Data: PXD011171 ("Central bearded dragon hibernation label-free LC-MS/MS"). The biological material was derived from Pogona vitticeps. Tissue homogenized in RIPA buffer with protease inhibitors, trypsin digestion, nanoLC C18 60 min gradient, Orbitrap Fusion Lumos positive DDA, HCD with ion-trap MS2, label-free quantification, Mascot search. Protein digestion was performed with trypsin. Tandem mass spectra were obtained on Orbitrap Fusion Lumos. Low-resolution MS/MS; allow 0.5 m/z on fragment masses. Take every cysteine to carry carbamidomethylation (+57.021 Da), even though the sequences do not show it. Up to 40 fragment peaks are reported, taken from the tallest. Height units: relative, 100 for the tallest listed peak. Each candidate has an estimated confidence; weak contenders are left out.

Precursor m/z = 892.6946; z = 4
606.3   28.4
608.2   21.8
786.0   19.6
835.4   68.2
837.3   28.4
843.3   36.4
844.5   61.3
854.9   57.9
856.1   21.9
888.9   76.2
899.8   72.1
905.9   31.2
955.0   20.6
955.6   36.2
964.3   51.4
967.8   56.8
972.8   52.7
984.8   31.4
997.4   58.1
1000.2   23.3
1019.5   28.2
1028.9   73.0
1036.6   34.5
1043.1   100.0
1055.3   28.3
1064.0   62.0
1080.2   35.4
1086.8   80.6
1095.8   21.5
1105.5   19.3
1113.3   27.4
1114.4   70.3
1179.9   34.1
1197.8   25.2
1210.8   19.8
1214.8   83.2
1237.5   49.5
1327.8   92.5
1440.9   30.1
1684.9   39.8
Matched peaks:
ion	m/z
y7	835.4
y8 +H	972.8
y9 +N	1086.8
y10 +Q	1214.8
y10(2+)	608.2
y11 +L	1327.8
y12 +I	1440.9
y14 +DE	1684.9
y14(2+)	843.3
y15(2+) +I	899.8
y18(2+) +AEQ	1064.0
y19(2+) +T	1114.4
y20(2+) +M	1179.9
y21(2+) +D	1237.5
y23(3+) +LK	905.9
y28(3+)	1080.2
y29(3+) +V	1113.3
b9	967.8
b10 +K	1095.8
b11 +D	1210.8
b18(2+)	1000.2
y10-17	1197.8
y19-18(2+)	1105.5
y16-18(2+) or y16-17(2+)	955.0
y17-18(2+) or y17-17(2+)	1019.5
Match: ACVIHGTDLKDMTAEQIDEILQNHTEIVFAR (prob. 99%)
Formula: C153H247N43O51S2
Precursor error: -0.1 ppm
Explained intensity: 61%
Cleavages seen: 17 of 30
Taxon: Pogona vitticeps
Order taken from the database: A1-C2, I4-D8, A14-Q16, T25-R31